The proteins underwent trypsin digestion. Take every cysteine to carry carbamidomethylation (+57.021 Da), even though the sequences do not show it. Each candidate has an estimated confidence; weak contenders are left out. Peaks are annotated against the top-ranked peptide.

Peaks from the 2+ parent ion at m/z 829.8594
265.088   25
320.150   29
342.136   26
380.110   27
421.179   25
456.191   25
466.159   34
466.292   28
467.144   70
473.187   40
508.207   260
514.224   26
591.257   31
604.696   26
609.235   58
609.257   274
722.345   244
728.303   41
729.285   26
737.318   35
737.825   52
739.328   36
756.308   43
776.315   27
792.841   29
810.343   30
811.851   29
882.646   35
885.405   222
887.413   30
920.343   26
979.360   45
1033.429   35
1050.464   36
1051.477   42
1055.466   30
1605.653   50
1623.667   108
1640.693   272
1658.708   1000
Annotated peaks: {"y3": 421.179, "y4": 508.207, "y5-H2O": 591.257, "y5": 609.257, "y6": 722.345, "y13-H2O++": 728.303, "y13++": 737.318, "y13++ iso1": 737.825, "b8-H2O": 756.308, "y7": 885.405, "b9-NH3": 920.343, "b10-NH3": 1033.429, "b10": 1050.464, "parent": 1658.708}
Candidate: ANNGGSSWYITSNCK
Probability correct: 90%
Elemental formula: C69H103N21O25S; Theoretical neutral mass: 1657.7155 Da; Mass error: -6.8 ppm; Bonds covered: 6 of 14; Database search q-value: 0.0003